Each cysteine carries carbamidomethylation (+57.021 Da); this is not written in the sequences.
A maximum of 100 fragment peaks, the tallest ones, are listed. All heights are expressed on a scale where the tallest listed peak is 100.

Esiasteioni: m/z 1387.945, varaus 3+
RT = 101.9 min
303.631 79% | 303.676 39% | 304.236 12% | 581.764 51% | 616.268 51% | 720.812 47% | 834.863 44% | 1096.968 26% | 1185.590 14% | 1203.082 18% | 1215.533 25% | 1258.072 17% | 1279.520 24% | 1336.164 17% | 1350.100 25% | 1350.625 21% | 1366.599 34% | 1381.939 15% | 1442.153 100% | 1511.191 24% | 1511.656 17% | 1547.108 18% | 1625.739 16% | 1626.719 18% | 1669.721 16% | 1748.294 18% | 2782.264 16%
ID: SAAEM[Oxidation]YGSVTEHPSPSPLLSSSFDLDYDFQRDYYDR
Confidence: 60%
Annotation: y8^2+ (581.764) | y4 (616.268) | y10^2+ (720.812) | y12^2+ (834.863) | y20^2+ (1258.072) | b12 (1279.520) | y22^2+ (1350.100) | precursor-H2O^3+ (1381.939) | y24^2+ (1442.153) | y27^2+ (1625.739)

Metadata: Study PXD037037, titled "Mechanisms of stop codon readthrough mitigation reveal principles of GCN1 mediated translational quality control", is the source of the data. The study's record names Caenorhabditis elegans and Homo sapiens. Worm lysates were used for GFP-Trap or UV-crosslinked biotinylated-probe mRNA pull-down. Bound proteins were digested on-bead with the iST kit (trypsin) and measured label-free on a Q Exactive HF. Proteolysis: trypsin. Instrument: Q Exactive HF (fragmentation by HCD).